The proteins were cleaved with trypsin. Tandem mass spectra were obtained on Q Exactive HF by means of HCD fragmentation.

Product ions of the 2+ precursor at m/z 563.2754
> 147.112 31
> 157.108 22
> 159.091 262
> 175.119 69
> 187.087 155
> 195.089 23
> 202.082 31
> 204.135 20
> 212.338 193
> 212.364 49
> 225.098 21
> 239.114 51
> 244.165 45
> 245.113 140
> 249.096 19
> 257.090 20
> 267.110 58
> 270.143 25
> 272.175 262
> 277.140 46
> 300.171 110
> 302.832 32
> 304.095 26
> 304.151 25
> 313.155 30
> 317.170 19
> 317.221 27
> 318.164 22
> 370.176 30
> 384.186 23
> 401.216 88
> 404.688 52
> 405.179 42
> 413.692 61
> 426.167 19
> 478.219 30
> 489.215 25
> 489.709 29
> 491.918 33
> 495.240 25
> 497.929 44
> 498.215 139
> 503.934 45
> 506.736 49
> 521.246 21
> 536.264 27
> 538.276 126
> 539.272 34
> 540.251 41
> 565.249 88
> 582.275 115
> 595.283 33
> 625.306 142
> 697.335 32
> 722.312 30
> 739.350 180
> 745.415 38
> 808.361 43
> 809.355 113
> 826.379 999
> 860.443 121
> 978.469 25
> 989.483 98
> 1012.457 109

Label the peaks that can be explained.
245.11  y2
401.22  y3
538.28  y4
625.31  y5
313.16  y5^2+
739.35  y6
370.18  y6^2+
826.38  y7
413.69  y7^2+
1012.46  y8
506.74  y8^2+
300.17  b2
384.19  y3-NH3
521.25  y4-NH3
304.15  y5-H2O^2+
722.31  y6-NH3
808.36  y7-H2O
809.36  y7-NH3
404.69  y7-H2O^2+
405.18  y7-NH3^2+
498.22  y8-NH3^2+
272.18  a2
202.08  internal SN
225.10  internal SH
495.24  internal NSHR
159.09  imm W

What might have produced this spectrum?
#1 LWSNSHRPE (very strong, 99%)

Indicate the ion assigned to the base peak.
The signal at m/z 826.379 corresponds to y7, namely the last 7 residues (SNSHRPE), charge 1+.

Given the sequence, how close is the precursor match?
Since the calculated m/z is 563.2754, the error works out to -0.1 ppm.

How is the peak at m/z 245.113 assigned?
The signal at m/z 245.113 corresponds to y2, namely the last 2 residues (PE), charge 1+.